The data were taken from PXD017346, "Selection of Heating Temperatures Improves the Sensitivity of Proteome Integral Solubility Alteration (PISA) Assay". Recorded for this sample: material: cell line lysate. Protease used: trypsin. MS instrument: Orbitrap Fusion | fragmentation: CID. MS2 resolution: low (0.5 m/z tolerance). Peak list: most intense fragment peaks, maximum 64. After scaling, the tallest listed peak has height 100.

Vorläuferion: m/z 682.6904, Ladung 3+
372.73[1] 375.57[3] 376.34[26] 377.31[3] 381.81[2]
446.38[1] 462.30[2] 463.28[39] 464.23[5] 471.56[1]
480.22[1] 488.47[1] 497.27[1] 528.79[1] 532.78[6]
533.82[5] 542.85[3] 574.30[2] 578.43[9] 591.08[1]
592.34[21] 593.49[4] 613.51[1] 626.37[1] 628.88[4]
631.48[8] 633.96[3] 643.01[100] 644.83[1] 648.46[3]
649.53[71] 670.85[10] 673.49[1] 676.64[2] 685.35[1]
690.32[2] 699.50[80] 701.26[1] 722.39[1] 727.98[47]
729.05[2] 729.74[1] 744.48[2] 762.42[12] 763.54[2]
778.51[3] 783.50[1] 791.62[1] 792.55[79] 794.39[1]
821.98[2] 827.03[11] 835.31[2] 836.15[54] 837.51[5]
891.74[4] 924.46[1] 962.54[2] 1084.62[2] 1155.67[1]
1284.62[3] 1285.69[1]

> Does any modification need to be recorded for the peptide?
Modified: yes (a TMT 6/10/11-plex tag on the N-terminus, carbamidomethylation on C7 and a TMT 6/10/11-plex tag on K14).

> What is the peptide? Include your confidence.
{"[TMT6plex]-HILEDSC[Carbamidomethyl]AELGESK[TMT6plex]": 0.99}

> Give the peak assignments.
y1 (376.34), y1+i (377.31), y5(2+) (381.81), y2 (463.28), y2+i (464.23), b7(2+) (542.85), y3-H2O (574.30), b8(2+) (578.43), y3 (592.34), y4-H2O (631.48), b9-H2O(2+) (633.96), b9(2+) (643.01), y4 (649.53), b10-H2O(2+) (690.32), b10(2+) (699.50), y5 (762.42), y5+i (763.54), b12(2+) (792.55), b13-H2O(2+) (827.03), b13(2+) (836.15), b5 (837.51), y6 (891.74), b9 (1284.62), b9+i (1285.69)

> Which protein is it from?
Splicing regulator SDE2 (SDE2, Q6IQ49), residues 292 to 305.

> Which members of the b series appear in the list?
b5, b7, b8, b9, b10, b12 and b13.